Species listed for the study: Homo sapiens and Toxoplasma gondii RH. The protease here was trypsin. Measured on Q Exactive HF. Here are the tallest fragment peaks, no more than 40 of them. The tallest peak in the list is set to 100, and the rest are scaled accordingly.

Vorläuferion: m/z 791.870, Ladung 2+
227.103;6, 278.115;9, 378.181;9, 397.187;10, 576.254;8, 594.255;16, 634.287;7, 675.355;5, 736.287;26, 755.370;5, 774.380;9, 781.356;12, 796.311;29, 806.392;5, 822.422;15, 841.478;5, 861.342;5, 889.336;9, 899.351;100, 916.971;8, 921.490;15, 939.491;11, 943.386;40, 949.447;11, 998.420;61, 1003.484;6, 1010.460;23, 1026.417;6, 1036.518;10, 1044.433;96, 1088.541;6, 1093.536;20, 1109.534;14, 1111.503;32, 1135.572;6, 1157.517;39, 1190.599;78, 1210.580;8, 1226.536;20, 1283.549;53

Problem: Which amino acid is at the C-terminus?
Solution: That is arginine (R).

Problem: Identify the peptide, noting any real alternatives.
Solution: VSLGDLVYC(cam)SGC(cam)PR (almost certain, 99%)

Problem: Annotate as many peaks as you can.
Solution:
576.254  y5
736.287  y6
899.351  y7
998.420  y8
1111.503  y9
1226.536  y10
1283.549  y11
Likely interfering peptide: GYGFITFSDSEC(cam)AK, 2+, precursor 791.35. Ions: b3 278.115, y3 378.181, y5 594.255, y7 796.311, y8 943.386, y9 1044.433, y10 1157.517